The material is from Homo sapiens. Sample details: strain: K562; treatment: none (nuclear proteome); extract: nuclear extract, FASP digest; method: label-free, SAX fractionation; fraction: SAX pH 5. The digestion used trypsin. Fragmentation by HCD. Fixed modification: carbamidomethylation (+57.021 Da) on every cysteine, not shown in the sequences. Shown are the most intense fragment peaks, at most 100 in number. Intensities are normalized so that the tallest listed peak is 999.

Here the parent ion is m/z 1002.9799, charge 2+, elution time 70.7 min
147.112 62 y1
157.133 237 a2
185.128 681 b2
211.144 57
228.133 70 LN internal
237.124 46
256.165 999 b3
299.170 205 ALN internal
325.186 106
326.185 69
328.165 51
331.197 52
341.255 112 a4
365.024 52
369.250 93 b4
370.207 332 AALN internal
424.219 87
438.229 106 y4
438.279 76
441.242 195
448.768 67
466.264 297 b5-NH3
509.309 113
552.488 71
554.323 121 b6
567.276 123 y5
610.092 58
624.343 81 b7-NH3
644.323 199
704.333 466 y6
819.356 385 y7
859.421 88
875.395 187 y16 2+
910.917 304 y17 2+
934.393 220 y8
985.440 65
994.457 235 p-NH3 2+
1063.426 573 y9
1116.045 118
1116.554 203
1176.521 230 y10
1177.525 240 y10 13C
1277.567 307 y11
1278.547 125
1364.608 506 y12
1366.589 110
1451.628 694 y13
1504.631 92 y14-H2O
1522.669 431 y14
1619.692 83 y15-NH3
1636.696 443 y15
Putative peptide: IAALNASSTIEDDHEGSFK, 0.99
Elemental formula: C85H133N23O33
Monoisotopic mass: 2003.9436 Da
Matched intensity: 82%